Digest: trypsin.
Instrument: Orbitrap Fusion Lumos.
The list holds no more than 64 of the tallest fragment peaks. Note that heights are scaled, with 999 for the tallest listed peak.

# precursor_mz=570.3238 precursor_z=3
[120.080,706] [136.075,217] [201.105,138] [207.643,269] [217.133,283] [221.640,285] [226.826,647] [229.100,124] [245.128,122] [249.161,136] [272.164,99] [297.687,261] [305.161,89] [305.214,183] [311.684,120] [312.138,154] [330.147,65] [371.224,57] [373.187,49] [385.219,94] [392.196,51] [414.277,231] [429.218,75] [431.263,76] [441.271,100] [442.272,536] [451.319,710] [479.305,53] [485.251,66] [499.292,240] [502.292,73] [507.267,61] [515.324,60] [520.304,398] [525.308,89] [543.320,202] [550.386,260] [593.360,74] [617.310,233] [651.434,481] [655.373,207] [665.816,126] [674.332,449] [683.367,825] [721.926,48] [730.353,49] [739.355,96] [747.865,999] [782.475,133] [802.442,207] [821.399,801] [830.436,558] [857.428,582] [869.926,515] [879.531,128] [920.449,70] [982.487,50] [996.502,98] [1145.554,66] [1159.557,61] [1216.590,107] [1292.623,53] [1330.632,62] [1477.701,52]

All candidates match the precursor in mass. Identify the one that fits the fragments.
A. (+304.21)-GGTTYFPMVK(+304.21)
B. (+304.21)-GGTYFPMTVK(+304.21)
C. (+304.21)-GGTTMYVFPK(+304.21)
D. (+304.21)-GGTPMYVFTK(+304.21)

Answer: B ((+304.21)-GGTYFPMTVK(+304.21)).

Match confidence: 99%
Peaks accounted for:
120.080 → imm(F)
136.075 → imm(Y)
305.214 → intact tag
312.138 → int PMT-H2O
330.147 → int PMT
429.218 → int PMTV
431.263 → y5-H2O++
451.319 → y1
502.292 → b3-H2O
520.304 → b3
550.386 → y2
651.434 → y3
655.373 → a4
683.367 → b4
782.475 → y4
802.442 → a5
830.436 → b5
879.531 → y5